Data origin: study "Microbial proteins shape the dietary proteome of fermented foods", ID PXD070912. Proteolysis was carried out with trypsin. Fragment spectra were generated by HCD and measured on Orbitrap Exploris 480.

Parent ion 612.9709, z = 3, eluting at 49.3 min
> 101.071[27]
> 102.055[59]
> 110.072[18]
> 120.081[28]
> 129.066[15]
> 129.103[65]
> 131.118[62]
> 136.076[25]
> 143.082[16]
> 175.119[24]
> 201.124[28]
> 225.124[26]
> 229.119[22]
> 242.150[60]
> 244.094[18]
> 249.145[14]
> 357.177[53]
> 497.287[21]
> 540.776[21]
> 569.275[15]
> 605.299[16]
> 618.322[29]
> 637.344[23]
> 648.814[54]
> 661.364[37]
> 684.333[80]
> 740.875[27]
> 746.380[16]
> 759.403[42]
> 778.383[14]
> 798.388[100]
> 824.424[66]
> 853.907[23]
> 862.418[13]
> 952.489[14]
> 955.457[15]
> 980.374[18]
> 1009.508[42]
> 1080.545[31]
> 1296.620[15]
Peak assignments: {"175.12": "y1 +R", "661.36": "y6", "824.42": "y7 +Y", "952.49": "y8 +Q", "1009.51": "y9 +G", "1080.55": "y10 +A", "540.78": "y10++", "605.30": "y11++ +E", "1296.62": "y12 +S", "648.81": "y12++", "684.33": "y13++ +A", "740.88": "y14++ +I", "798.39": "y15++ +D", "862.42": "y16++ +Q", "242.15": "b2 +LQ", "357.18": "b3 +D", "853.91": "y16-NH3++", "225.12": "b2-NH3", "129.07": "int. AG", "201.12": "int. DI-CO", "229.12": "int. DI", "244.09": "int. QD", "101.07": "immonium Q", "102.06": "immonium E", "136.08": "immonium Y"}
Best hit: LQDIASEAGQYSAEKAR (highly likely)
Share of listed intensity explained: 69%; Backbone bonds with an ion: 12 of 16; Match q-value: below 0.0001